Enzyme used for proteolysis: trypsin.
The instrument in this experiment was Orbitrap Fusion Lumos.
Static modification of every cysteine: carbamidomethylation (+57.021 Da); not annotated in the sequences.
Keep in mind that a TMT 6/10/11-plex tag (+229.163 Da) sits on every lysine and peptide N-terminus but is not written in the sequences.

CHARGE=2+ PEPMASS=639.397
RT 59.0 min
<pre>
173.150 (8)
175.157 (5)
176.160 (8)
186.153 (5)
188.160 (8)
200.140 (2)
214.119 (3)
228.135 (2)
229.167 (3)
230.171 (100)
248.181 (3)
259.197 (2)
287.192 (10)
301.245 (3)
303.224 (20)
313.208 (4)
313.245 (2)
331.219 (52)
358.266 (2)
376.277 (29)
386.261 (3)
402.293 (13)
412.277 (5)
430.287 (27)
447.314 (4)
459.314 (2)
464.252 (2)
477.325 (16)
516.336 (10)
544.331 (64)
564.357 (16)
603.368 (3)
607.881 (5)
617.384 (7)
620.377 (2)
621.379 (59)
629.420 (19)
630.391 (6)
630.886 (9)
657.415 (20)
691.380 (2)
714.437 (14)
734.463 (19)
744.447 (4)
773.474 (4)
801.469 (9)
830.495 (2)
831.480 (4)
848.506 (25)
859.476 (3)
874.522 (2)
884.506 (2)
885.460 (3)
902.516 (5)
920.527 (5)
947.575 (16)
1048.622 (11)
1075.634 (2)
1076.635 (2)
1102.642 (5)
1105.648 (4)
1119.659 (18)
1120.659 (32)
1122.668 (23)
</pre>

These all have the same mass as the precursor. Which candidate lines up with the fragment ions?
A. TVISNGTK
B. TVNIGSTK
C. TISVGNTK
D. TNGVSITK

It's B: TVNIGSTK. A count of matched b and y ions gives 10 for A, 14 for B, 7 for C and 6 for D.

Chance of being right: 0.99
Fragment matches: 230.171 = whole tag | 544.331 = b3 | 621.379 = y4 | 331.219 = b1 | 376.277 = y1 | 430.287 = b2 | 848.506 = y6 | 303.224 = a1 | 657.415 = b4 | 734.463 = y5 | 629.420 = a4 | 477.325 = y2 | 947.575 = y7 | 564.357 = y3 | 714.437 = b5 | 402.293 = a2 | 516.336 = a3 | 801.469 = b6 | 630.886 = precursor-NH3^2 | 630.391 = precursor-H2O^2 | 412.277 = b2-H2O | 902.516 = b7 | 773.474 = a6 | 831.480 = y6-NH3 | 214.119 = VN internal | 603.368 = y4-H2O | 874.522 = a7 | 200.140 = NI-CO internal | 358.266 = y1-H2O | 228.135 = NI internal | 884.506 = b7-H2O | 830.495 = y6-H2O | 459.314 = y2-H2O